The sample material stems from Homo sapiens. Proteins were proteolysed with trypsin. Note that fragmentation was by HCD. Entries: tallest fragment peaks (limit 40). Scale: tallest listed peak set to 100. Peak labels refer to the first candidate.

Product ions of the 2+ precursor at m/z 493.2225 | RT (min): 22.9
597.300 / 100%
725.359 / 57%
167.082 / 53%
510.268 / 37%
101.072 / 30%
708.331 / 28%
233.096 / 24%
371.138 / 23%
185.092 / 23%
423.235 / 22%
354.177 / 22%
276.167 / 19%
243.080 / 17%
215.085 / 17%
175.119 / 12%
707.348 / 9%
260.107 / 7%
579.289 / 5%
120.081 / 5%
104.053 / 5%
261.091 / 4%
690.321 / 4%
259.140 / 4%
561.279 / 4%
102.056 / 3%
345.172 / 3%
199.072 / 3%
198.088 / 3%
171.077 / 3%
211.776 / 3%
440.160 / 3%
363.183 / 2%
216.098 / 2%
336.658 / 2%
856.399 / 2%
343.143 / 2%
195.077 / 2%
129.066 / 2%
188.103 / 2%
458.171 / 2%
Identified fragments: y1 +R = 175.12, y2 +T = 276.17, y3 +F = 423.24, y4 +S = 510.27, y5 +S = 597.30, y6 +Q = 725.36, y6^2+ = 363.18, y7 +M = 856.40, b2 +EM = 261.09, y2-NH3 = 259.14, y5-H2O = 579.29, y6-H2O = 707.35, y6-NH3 = 708.33, y6-H2O^2+ = 354.18, b2-H2O = 243.08, b3-H2O = 371.14, b4-H2O = 458.17, a1 = 102.06, a2 = 233.10, int. QS-CO = 188.10, int. QS-H2O = 198.09, int. QS = 216.10, int. MQ = 260.11, Imm-Q = 101.07, Imm-M = 104.05, Imm-F = 120.08
Best match: EMQSSFTR
Match confidence: 99%
Modifications: none
Elemental formula: C40H64N12O15S
Theoretical neutral mass: 984.4335 Da
Mass error: -3.1 ppm
Intensity explained: 79%
Protein: BRCA1-A complex subunit RAP80 (UIMC1, Q96RL1)
Location: 664-671
Taxon: Homo sapiens